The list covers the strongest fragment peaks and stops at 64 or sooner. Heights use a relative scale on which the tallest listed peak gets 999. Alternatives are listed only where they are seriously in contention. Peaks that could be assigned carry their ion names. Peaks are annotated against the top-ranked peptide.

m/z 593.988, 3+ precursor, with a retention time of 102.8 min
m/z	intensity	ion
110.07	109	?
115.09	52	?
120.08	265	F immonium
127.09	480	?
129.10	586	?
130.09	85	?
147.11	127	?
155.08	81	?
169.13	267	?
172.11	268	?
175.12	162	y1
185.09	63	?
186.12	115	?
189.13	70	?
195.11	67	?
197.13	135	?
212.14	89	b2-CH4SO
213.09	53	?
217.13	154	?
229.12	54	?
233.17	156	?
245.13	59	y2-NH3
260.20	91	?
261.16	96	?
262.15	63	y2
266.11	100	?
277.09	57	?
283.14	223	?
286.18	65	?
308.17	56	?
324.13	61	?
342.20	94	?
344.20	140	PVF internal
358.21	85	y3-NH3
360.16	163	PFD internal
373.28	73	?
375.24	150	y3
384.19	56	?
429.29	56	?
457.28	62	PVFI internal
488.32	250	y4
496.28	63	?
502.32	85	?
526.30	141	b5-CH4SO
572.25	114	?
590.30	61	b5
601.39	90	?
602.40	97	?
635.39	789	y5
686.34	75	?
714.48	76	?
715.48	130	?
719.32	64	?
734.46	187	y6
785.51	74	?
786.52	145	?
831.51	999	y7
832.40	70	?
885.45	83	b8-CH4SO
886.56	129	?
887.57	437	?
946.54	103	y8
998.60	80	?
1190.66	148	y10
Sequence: KM[+15.9949]EGKPFDPVFILSR
ID confidence: 0.99
Modified residues: oxidation on M2 | Molecular formula: C82H130N20O22S | Share of listed intensity explained: 41% | Cleavages seen: 9 of 14 | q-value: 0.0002 | Protein match: Cytochrome P450 2F2 (Cyp2f2, P33267) | Species: Mus musculus | Precursor neutral mass: 1778.942 Da | Order not fixed by the main ion series: K1-K5, P6-F7

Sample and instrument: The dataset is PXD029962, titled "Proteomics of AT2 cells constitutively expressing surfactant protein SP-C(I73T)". This one is from Mus musculus. Sample details: strain: C57BL/6J; material: isolated lung alveolar type 2 cells; genotype: wild type (WT/CreERT). Enzyme used for proteolysis: trypsin. The instrument in this experiment was Q Exactive HF; ions were fragmented by HCD.